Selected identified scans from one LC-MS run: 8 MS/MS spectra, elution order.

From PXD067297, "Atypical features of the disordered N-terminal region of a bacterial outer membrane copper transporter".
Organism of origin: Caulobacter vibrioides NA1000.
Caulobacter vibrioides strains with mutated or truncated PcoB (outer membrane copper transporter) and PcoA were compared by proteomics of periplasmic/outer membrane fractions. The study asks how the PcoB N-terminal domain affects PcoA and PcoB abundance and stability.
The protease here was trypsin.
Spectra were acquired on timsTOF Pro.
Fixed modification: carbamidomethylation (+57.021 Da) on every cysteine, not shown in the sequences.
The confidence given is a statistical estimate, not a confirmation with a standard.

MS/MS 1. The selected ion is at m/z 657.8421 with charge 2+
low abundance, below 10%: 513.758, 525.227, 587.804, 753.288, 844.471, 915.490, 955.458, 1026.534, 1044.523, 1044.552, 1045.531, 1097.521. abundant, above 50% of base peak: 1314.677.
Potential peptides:
1. AAQEAAQREAAAK - 90%
Molecular formula: C53H91N19O20
Protein: Translation initiation factor IF-2 (infB, Q9AC25)
Residues: 126-138
Peak assignments: 844.47 = y8 | 915.49 = y9 | 1044.55 = y10 | 955.46 = b9 | 513.76 = b10++ | 1097.52 = b11 | 1026.53 = y10-H2O | 525.23 = b6-NH3 | 1314.68 = precursor

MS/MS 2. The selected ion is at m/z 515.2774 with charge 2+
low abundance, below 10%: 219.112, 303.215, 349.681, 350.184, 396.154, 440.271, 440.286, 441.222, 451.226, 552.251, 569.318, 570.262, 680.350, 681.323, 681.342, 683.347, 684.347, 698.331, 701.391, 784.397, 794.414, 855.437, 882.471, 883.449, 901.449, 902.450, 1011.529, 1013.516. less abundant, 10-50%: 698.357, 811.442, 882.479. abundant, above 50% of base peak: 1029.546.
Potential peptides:
1. FAIEEHRK - 99%
Molecular formula: C46H72N14O13
Protein: Deoxyguanosinetriphosphate triphosphohydrolase-like protein (CCNA_02087, B8GX62)
Residues: 379-386
Peak assignments: 303.22 = y2 | 440.27 = y3 | 569.32 = y4 | 698.36 = y5 | 349.68 = y5++ | 811.44 = y6 | 882.48 = y7 | 219.11 = b2 | 883.45 = b7 | 680.35 = y5-H2O | 681.32 = y5-NH3 | 794.41 = y6-NH3 | 1029.55 = precursor | 396.15 = EEH internal | 552.25 = EEHR internal

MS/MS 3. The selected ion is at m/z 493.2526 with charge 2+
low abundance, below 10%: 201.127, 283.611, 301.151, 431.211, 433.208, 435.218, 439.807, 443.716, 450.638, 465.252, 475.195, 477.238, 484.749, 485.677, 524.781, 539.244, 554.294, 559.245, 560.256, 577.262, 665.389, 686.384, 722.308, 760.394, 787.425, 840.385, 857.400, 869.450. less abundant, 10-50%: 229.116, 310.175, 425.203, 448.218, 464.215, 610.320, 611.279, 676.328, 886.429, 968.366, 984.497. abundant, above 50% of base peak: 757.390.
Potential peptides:
1. VEFGKDYK - 99%
Molecular formula: C46H68N10O14
Protein: DNA-directed RNA polymerase subunit beta' (rpoC, Q9AAU1)
Residues: 1154-1161
Peak assignments: 310.18 = y2 | 425.20 = y3 | 610.32 = y5 | 757.39 = y6 | 886.43 = y7 | 443.72 = y7++ | 229.12 = b2 | 433.21 = b4 | 676.33 = b6 | 201.13 = a2 | 301.15 = GKD internal | 448.22 = FGKD internal | 464.22 = GKDY internal

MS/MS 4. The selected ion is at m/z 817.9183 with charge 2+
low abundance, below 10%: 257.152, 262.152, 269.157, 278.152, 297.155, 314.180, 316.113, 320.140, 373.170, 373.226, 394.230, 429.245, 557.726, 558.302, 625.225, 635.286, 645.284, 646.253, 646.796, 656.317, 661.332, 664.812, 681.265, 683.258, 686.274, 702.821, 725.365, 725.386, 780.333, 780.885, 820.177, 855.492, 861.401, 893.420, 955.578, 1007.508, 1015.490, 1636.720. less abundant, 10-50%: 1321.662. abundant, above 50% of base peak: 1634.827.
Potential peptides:
1. GQKPFAIIVGCSDSR - 99%
Molecular formula: C70H115N21O22S
Protein: carbonic anhydrase (CCNA_03687, A0A0H3CE14)
Residues: 117-131
Peak assignments: 262.15 = y2 | 681.27 = y6 | 780.33 = y7 | 893.42 = y8 | 1321.66 = y12 | 661.33 = y12++ | 725.39 = y13++ | 314.18 = b3 | 558.30 = b5 | 780.89 = y14-NH3++ | 297.16 = b3-NH3 | 1634.83 = precursor | 373.23 = KPF internal

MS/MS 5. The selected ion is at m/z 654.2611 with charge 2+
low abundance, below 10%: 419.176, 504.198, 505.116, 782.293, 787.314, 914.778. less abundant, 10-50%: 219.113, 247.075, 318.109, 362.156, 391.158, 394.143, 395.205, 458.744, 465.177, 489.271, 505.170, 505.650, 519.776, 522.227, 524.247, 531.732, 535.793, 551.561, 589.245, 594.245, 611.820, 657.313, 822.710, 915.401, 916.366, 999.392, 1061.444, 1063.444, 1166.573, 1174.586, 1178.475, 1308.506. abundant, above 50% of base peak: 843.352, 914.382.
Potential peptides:
1. MDFAGMMEGYR - 99%
Molecular formula: C55H82N14O17S3
Protein: Endoribonuclease L-PSP (CCNA_01143, A0A0H3C8R2)
Residues: 111-121
Peak assignments: 395.21 = y3 | 524.25 = y4 | 843.35 = y7 | 914.38 = y8 | 1061.44 = y9 | 247.08 = b2 | 394.14 = b3 | 465.18 = b4 | 522.23 = y9-H2O++ | 504.20 = b5-H2O | 219.11 = FA internal | 318.11 = MEG internal

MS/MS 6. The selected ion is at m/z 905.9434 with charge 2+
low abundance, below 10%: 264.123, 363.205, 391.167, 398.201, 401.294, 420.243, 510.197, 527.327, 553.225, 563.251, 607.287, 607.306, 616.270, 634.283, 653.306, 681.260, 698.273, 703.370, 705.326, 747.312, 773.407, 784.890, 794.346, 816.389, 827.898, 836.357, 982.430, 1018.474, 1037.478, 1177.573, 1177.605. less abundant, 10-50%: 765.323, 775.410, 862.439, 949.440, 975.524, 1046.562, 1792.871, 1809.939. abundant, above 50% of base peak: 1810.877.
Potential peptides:
1. VGSFGDAMALSPASTPFR - 90%
Molecular formula: C80H123N21O25S
Protein: Glutamine-dependent NAD(+) synthetase (nadE, A0A0H3CE54)
Residues: 290-307
Peak assignments: 775.41 = y7 | 862.44 = y8 | 975.52 = y9 | 1046.56 = y10 | 1177.61 = y11 | 827.90 = y16++ | 563.25 = b6 | 634.28 = b7 | 765.32 = b8 | 836.36 = b9 | 949.44 = b10 | 616.27 = b7-H2O | 747.31 = b8-H2O | 1018.47 = b11-H2O | 1810.88 = precursor

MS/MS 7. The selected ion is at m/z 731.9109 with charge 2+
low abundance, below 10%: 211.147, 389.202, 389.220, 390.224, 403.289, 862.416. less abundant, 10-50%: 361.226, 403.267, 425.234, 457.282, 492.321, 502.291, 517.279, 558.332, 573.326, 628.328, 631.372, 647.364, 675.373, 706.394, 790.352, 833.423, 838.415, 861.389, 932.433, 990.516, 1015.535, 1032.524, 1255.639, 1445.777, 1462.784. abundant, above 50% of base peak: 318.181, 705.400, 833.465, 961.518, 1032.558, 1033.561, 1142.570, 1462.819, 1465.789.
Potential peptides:
1. IGFIAQQFNLVGR - 99%
Molecular formula: C68H107N19O17
Protein: Phosphonates import ATP-binding protein PhnC (phnC, Q9AB70)
Residues: 89-101
Peak assignments: 558.33 = y5 | 705.40 = y6 | 833.47 = y7 | 961.52 = y8 | 1032.56 = y9 | 573.33 = y10++ | 675.37 = y12++ | 318.18 = b3 | 1015.54 = y9-NH3 | 1462.82 = precursor | 389.22 = GFIA internal | 1033.56 = y9 M+1

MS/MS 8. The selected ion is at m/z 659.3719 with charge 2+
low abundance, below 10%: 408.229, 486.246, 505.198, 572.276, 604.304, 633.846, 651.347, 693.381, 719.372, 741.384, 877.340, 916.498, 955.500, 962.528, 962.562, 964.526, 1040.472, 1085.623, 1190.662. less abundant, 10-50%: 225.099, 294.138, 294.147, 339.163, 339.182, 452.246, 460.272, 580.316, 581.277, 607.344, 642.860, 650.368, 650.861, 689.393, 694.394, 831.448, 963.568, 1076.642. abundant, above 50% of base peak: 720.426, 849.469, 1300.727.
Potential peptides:
1. QNLLEIFDVVK - 99%
Molecular formula: C61H100N14O18
Protein: Lon protease (lon, B8GX12)
Residues: 177-187
Peak assignments: 460.27 = y4 | 607.34 = y5 | 720.43 = y6 | 849.47 = y7 | 962.56 = y8 | 831.45 = y7-H2O | 225.10 = b2-H2O | 339.16 = b3-NH3 | 452.25 = b4-NH3 | 650.37 = precursor-H2O++ | 650.86 = precursor-NH3++